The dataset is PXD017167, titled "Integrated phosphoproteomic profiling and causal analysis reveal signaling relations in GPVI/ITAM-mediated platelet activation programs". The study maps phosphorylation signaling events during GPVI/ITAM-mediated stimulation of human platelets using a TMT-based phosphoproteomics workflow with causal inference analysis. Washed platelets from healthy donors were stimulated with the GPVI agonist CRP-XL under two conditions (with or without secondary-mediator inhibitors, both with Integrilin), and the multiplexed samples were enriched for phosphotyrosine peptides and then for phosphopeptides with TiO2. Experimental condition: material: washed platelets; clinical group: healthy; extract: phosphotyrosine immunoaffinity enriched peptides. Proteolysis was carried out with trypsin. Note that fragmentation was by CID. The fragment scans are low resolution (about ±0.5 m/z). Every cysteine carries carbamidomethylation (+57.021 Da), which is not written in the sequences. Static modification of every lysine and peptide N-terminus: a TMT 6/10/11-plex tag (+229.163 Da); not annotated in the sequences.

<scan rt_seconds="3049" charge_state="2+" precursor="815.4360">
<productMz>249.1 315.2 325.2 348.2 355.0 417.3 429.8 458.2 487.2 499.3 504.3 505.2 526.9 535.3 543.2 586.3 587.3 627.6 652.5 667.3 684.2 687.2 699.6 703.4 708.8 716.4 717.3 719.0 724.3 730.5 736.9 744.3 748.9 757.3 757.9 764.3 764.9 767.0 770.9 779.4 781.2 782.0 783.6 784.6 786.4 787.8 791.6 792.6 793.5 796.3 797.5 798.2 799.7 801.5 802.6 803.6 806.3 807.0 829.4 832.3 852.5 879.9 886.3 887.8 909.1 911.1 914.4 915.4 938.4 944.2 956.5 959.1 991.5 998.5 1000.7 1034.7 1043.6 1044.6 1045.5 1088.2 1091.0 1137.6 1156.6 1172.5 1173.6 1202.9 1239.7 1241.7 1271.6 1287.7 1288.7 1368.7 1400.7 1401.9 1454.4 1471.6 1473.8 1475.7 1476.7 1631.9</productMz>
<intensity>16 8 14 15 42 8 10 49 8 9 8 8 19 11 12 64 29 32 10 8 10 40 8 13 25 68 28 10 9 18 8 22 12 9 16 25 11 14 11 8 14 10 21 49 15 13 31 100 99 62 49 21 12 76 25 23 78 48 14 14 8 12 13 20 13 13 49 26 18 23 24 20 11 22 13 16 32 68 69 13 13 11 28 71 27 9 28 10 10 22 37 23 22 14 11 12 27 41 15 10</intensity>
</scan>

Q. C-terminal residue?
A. Arginine (R).

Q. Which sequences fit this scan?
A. LDEELGGTPVQSR
Probability correct: 99%
Close rivals: none in contention

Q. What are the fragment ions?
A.
* 315.2 = a1
* 458.2 = b2
* 586.3 = y5
* 687.2 = y6
* 716.4 = b4
* 717.3 = b4 isotope
* 744.3 = y7
* 801.5 = y8
* 802.6 = y8 isotope
* 806.3 = p-H2O 2+
* 829.4 = b5
* 886.3 = b6
* 914.4 = y9
* 915.4 = y9 isotope
* 1043.6 = y10
* 1044.6 = b8
* 1172.5 = y11
* 1173.6 = y11 isotope
* 1287.7 = y12
* 1368.7 = b11

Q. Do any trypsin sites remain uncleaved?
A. No.